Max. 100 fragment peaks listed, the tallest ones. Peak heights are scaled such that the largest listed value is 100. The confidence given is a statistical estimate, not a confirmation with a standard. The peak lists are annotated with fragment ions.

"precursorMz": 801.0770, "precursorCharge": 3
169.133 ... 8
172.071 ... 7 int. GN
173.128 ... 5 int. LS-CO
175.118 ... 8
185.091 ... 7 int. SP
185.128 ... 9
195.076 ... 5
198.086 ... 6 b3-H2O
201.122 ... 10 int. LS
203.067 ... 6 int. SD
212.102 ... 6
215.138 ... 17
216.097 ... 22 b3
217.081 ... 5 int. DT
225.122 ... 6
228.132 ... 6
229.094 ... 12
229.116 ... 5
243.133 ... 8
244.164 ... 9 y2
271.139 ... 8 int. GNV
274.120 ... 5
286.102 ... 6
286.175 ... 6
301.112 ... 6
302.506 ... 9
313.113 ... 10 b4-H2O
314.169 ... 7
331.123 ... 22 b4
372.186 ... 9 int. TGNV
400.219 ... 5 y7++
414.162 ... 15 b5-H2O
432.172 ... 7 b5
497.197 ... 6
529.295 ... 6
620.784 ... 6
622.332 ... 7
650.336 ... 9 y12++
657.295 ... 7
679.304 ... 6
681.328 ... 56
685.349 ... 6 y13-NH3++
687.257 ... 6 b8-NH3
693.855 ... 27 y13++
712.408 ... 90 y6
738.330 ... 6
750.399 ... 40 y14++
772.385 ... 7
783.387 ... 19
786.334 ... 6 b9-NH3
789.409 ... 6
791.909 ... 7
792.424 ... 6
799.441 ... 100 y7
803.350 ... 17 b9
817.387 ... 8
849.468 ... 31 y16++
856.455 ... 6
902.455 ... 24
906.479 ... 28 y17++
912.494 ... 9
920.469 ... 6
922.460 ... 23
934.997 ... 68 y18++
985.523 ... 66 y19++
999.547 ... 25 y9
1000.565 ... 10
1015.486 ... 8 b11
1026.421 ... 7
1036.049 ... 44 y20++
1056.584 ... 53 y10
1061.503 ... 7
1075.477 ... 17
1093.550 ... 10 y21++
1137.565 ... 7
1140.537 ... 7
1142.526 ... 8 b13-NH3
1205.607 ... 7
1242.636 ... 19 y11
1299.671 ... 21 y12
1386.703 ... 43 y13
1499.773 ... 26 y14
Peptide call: AGSDTTGNVVLSGWGSISPTNRPK [firm]
PTMs: none | Molecular formula: C102H165N31O36 | Theoretical neutral mass: 2400.2034 Da | Bond coverage: 16 of 23 | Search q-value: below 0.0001 | Protein match: chymotrypsin (100118930, A0A7M6UPA8) | Neutral mass: 2400.209 Da

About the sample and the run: Organism of origin: Nasonia vitripennis. The protease here was trypsin. Note that the instrument was Q Exactive HF.